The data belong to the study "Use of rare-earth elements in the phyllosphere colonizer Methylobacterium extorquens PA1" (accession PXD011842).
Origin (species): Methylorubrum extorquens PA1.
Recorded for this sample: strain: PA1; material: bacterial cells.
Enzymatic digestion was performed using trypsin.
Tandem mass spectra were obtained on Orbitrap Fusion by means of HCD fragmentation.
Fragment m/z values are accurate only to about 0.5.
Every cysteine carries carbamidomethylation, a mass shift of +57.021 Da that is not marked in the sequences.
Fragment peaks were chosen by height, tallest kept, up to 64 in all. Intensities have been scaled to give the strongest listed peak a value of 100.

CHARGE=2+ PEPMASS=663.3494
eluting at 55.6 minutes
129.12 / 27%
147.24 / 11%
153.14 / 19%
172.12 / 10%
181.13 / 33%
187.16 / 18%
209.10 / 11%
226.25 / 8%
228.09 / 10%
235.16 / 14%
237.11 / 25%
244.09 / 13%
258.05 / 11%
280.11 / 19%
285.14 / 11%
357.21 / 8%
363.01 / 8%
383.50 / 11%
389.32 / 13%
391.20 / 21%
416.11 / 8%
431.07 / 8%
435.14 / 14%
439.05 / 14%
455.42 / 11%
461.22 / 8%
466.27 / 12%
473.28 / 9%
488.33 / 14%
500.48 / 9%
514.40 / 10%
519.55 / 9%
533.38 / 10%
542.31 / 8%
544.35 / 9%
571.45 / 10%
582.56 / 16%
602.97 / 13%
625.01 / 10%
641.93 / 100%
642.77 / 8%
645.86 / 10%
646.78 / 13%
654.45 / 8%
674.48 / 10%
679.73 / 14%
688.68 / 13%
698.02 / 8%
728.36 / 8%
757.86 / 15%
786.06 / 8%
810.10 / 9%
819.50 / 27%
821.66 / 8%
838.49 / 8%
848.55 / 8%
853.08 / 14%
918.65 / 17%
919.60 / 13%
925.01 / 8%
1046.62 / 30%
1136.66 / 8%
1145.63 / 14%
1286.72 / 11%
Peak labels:
- y1+ +K, 147.24
- y3+ +IE, 389.32
- y4+ +V, 488.33
- y7+ +AEM, 819.50
- y8+ +V, 918.65
- y9+ +Q, 1046.62
- y10+ +V, 1145.63
- b1+ +[Carbamyl]-H, 181.13
- b2+ +V, 280.11
- b7+, 838.49
- y1-H2O+, 129.12
- b3-NH3+, 391.20
- a1+, 153.14
- prec-H2O++, 654.45
Sequences that fit:
- [Carbamyl]-HVQVAEMVIEK, 0.90
Modified residues: carbamylation on the N-terminus
Chemical formula: C57H96N16O18S
Bond coverage: 7 of 10
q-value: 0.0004
Protein: Transcription termination factor Rho (rho, A0A2N9AUW6)
Location: 308-318